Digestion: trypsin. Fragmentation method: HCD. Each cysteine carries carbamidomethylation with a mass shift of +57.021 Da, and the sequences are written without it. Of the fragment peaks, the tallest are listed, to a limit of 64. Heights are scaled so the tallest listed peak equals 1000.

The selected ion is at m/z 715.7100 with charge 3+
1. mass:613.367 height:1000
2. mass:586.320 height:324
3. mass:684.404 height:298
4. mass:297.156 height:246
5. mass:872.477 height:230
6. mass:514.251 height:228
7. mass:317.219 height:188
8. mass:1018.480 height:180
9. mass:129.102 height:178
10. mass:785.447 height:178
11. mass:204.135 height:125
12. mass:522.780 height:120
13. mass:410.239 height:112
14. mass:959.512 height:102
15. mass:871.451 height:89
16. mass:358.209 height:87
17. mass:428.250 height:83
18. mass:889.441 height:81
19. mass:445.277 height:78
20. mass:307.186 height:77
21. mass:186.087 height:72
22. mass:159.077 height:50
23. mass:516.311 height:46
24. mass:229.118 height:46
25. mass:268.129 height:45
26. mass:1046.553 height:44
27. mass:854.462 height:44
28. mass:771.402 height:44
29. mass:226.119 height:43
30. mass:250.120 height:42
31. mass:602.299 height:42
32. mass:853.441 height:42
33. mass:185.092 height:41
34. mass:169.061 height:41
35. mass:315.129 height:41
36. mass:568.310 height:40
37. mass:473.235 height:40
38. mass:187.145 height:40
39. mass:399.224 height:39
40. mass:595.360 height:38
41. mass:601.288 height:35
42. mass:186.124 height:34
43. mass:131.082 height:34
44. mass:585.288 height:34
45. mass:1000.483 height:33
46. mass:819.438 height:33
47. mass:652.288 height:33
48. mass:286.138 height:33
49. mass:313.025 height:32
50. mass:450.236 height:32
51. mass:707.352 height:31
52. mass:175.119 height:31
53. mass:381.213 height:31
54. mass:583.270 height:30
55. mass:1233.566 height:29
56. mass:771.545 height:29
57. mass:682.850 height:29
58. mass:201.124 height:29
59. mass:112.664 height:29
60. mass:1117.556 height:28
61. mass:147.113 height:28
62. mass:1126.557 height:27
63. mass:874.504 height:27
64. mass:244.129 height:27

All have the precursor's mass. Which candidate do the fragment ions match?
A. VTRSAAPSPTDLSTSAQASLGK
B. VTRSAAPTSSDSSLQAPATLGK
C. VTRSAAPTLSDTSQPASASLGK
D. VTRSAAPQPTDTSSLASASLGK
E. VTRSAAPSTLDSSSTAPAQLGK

The peptide is VTRSAAPSTLDSSSTAPAQLGK (E).

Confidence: 99%
Peak identities: y6 at 613.367; b6 at 586.320; y7 at 684.404; int(PAQ) at 297.156; y9 at 872.477; int(PSTLD) at 514.251; y3 at 317.219; y1-H2O at 129.102; y8 at 785.447; y2 at 204.135; int(PAQL) at 410.239; y10 at 959.512; b9 at 871.451; y4-NH3 at 428.250; y4 at 445.277; y6++ at 307.186; int(SA) at 159.077; y5 at 516.311; int(LD) at 229.118; int(PST-H2O) at 268.129; y11 at 1046.553; y9-H2O at 854.462; y16-H2O++ at 771.402; b9-H2O at 853.441; int(PS) at 185.092; b6-H2O at 568.310; int(PSTL) at 399.224; y2-H2O at 186.124; int(SA-CO) at 131.082; b12-NH3++ at 585.288; int(PST) at 286.138; b2 at 201.124; y1 at 147.113